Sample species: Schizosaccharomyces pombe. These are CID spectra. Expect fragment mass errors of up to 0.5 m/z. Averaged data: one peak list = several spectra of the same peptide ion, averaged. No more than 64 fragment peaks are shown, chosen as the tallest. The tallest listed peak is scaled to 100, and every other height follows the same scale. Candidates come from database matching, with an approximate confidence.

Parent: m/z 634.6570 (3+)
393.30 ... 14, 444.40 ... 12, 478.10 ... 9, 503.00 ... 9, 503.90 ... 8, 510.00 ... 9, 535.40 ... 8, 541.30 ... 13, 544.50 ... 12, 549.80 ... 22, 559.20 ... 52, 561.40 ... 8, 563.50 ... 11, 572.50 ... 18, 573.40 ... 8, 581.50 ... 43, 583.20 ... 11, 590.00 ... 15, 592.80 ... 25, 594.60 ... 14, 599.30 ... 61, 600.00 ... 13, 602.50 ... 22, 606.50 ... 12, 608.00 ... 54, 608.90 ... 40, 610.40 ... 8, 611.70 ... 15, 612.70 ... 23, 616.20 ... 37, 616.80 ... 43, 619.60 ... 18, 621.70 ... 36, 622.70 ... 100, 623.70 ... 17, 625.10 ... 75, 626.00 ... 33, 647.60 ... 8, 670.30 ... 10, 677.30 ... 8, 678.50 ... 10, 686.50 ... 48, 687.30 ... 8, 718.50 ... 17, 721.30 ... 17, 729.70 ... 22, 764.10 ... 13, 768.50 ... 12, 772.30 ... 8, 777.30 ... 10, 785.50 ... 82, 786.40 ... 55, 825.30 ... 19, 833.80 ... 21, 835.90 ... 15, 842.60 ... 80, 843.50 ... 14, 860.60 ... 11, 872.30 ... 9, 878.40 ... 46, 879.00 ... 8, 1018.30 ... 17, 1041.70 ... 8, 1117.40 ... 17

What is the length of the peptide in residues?
It contains 20 residues.

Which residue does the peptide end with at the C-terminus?
Lysine (K)

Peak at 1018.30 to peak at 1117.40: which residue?
Measured gap 99.10 versus residue mass 99.07: a match to valine (V).

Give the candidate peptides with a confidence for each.
GSSGGDTGVGDQVVNQLLAK - secure, 99%

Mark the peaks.
785.50 y_7
559.20 b_13^2
686.50 y_6
878.40 b_19^2
592.80 y_11^2
572.50 y_5
718.50 b_9
1117.40 b_13
1018.30 b_12
835.90 y_17^2
600.00 b_14-H2O^2
444.40 y_4
768.50 y_7-NH3
510.00 b_12^2
573.40 y_5 isotope

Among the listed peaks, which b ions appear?
b9, b12, b13 and b19.